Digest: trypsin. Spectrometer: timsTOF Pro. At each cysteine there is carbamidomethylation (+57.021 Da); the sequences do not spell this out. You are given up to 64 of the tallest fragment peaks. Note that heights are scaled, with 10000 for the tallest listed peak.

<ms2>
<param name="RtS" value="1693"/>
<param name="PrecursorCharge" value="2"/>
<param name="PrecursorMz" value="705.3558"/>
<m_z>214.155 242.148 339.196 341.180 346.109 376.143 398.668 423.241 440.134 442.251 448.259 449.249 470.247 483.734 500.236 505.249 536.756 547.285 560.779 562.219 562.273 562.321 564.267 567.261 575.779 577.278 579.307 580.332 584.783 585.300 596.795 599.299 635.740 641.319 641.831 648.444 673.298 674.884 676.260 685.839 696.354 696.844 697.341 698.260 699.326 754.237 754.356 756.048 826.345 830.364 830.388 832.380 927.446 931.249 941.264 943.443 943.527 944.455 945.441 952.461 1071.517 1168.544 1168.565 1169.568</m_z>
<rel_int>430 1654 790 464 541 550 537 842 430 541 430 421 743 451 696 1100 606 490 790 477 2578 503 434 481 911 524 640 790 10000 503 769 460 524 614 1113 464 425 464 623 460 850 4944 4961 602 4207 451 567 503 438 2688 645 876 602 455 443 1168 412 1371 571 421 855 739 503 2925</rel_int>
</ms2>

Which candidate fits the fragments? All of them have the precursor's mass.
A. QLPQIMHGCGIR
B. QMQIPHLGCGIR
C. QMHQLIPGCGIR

A (QLPQIMHGCGIR). Number of matched b and y ions: 10 for A, 3 for B and 3 for C.

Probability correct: 0.99
Interpreted peaks:
a2: 214.155
b2: 242.148
b3: 339.196
b4-H2O: 449.249
y4: 505.249
y5: 562.273
b5-H2O: 562.321
b5: 580.332
y10²⁺: 584.783
y11²⁺: 641.319
precursor-H2O²⁺: 696.354
precursor-NH3²⁺: 696.844
precursor-NH3²⁺ iso1: 697.341
y6: 699.326
y7: 830.364
y8: 943.443
y8 iso1: 944.455
y9: 1071.517
y10: 1168.565